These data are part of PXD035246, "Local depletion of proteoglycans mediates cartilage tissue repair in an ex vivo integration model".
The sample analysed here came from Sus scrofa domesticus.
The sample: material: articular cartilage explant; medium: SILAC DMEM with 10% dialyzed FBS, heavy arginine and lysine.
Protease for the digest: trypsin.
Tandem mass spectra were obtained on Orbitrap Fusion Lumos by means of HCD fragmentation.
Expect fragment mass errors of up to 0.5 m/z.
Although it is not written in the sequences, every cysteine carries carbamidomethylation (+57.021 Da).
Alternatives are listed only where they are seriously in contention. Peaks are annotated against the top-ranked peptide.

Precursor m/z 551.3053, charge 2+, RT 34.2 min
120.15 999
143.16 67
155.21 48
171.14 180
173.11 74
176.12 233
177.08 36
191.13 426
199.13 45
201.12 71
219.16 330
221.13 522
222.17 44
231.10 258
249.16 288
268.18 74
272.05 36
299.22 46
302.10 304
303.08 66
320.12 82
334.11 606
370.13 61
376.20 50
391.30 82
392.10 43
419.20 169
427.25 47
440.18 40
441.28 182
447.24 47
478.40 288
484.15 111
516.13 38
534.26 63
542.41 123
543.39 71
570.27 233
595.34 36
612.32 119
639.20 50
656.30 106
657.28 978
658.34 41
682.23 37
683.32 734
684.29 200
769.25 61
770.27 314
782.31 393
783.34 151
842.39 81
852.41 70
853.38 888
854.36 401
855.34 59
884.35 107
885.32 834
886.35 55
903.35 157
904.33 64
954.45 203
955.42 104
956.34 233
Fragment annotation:
ion	m/z
y1 +K(+8.01)	155.21
y2 +L	268.18
y4 +TD	484.15
y5 +Q	612.32
y6 +A	683.32
y7 +V	782.31
y8 +A	853.38
y8^2+	427.25
y9 +T	954.45
b2 +FT	249.16
b3 +A	320.12
b4 +V	419.20
y5-17	595.34
b2-18	231.10
b3-18	302.10
a2	221.13
precursor-18^2+	542.41
y6 iso1	684.29
y7 iso1	783.34
y8 iso1	854.36
y9 iso1	955.42
Sequence: FTAVAQTDLK(+8.01)
How sure: confident, 99%
Formula: C43[13C]6H80N10[15N]2O16; Calculated mass: 1100.5957 Da; Precursor mass error: +0.3 ppm; Bonds covered: 8 of 9